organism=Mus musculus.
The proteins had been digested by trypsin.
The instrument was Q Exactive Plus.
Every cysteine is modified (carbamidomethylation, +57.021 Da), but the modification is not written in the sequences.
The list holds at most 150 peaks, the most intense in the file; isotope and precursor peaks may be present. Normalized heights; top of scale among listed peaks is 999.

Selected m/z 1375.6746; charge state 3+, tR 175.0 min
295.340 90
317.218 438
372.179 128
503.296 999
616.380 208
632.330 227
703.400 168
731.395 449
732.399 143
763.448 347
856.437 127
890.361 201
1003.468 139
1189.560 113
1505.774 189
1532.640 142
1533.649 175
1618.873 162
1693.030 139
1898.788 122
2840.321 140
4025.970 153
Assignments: y3 = 317.218, y4 = 503.296, y5 = 616.380, y6 = 763.448, y12 = 1505.774, y13 = 1618.873, b5 = 632.330, b6 = 731.395, a6 = 703.400, b6+i = 732.399
Putative peptide: FIIEEVPGEFTQDDLAEDDVMLLDAWEQIFIWIGK
Confidence in the match: 60%